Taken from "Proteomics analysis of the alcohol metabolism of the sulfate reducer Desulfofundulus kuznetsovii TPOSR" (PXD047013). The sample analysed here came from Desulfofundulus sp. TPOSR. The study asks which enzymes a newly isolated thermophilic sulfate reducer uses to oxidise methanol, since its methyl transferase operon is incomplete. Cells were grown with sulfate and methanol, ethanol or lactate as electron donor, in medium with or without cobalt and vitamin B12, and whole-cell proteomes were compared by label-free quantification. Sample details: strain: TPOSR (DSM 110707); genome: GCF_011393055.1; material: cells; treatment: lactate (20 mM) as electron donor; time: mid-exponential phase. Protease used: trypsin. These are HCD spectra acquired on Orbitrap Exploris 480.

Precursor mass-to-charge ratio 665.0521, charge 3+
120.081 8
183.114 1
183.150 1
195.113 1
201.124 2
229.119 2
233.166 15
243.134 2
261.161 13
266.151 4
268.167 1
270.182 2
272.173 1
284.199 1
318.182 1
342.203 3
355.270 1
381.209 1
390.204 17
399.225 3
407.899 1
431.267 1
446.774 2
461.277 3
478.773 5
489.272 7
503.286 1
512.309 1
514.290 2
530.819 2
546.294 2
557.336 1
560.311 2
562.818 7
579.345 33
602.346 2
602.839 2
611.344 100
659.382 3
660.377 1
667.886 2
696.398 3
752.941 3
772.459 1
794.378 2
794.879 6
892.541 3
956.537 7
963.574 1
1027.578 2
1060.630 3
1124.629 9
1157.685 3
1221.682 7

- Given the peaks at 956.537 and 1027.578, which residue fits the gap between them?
  The observed gap, 71.041, agrees with the residue mass of alanine (A), 71.037.

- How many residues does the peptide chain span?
  It has 18 residues.

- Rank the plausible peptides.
  FLEVIGLPPAPQM[Oxidation]IKAPR
Probability correct: 0.99
Close rivals: none found

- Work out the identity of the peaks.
  272.173 is y2 | 956.537 is y8 | 478.773 is y8 2+ | 1027.578 is y9 | 514.290 is y9 2+ | 1124.629 is y10 | 562.818 is y10 2+ | 1221.682 is y11 | 611.344 is y11 2+ | 667.886 is y12 2+ | 696.398 is y13 2+ | 752.941 is y14 2+ | 261.161 is b2 | 390.204 is b3 | 489.272 is b4 | 659.382 is b6 | 772.459 is b7 | 892.541 is y8-CH4SO | 446.774 is y8-CH4SO 2+ | 963.574 is y9-CH4SO | 1060.630 is y10-CH4SO | 530.819 is y10-CH4SO 2+ | 1157.685 is y11-CH4SO | 579.345 is y11-CH4SO 2+ | 233.166 is a2 | 461.277 is a4 | 195.113 is internal PP | 201.124 is internal EV-CO | 229.119 is internal EV | 243.134 is internal LE | 266.151 is internal PPA | 268.167 is internal GLP | 270.182 is internal VIG | 284.199 is internal IGL | 342.203 is internal LEV | 399.225 is internal EVIG | 120.081 is imm(F)

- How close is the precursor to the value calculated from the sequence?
  Calculation gives m/z 665.0483, hence an error of +5.7 ppm.

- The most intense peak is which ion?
  At m/z 611.344: y11 2+, corresponding to the last 11 residues (PPAPQMIKAPR), charge 2+.

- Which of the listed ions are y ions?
  y2, y8, y9, y10, y11, y12, y13 and y14.

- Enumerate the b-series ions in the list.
  b2, b3, b4, b6 and b7.